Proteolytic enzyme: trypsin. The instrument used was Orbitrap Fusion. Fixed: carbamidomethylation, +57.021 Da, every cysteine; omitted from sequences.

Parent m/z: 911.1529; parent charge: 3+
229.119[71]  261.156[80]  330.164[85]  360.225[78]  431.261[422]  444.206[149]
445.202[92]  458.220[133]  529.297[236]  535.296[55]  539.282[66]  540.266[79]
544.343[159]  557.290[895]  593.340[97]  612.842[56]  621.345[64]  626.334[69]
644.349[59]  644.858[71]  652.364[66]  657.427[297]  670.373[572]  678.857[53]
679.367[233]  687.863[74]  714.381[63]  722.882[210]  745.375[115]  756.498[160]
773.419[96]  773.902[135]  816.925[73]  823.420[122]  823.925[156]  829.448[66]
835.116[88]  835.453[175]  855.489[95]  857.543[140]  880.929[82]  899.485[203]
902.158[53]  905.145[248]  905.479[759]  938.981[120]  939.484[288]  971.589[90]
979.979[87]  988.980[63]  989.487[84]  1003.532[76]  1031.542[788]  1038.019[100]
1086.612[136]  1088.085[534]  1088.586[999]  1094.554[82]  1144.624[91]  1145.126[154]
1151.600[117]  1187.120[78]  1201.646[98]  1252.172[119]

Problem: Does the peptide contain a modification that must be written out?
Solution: Yes, the peptide has deamidation on N14.

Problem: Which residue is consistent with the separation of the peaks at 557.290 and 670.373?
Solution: Gap of 113.083 observed, consistent with residue mass 113.084 for leucine or isoleucine (L/I).

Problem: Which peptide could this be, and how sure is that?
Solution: VETNIIGKPFSTSN(deam)GVDNTVLIAVNK
Est. probability: 0.98

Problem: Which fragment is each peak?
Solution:
- 261.16: y2
- 360.23: y3
- 431.26: y4
- 544.34: y5
- 657.43: y6
- 756.50: y7
- 857.54: y8
- 971.59: y9
- 1086.61: y10
- 593.34: y11^2+
- 679.37: y13^2+
- 722.88: y14^2+
- 773.42: y15^2+
- 816.93: y16^2+
- 938.98: y18^2+
- 1031.54: y20^2+
- 1088.09: y21^2+
- 1144.62: y22^2+
- 1201.65: y23^2+
- 1252.17: y24^2+
- 835.12: y24^3+
- 229.12: b2
- 330.16: b3
- 444.21: b4
- 557.29: b5
- 670.37: b6
- 855.49: b8
- 644.35: b12^2+
- 687.86: b13^2+
- 745.38: b14^2+
- 823.42: b16^2+
- 880.93: b17^2+
- 1038.02: b20^2+
- 1094.55: b21^2+
- 535.30: y10-NH3^2+
- 612.84: y12-H2O^2+
- 714.38: y14-NH3^2+
- 539.28: b5-H2O
- 540.27: b5-NH3
- 652.36: b6-H2O
- 678.86: b13-H2O^2+
- 979.98: b19-NH3^2+
- 529.30: a5
- 905.15: precursor-H2O^3+
- 905.48: precursor-NH3^3+
- 458.22: int ETNI
- 823.93: b16^2+ M+1
- 835.45: y24^3+ M+1
- 1088.59: y21^2+ M+1
- 1145.13: y22^2+ M+1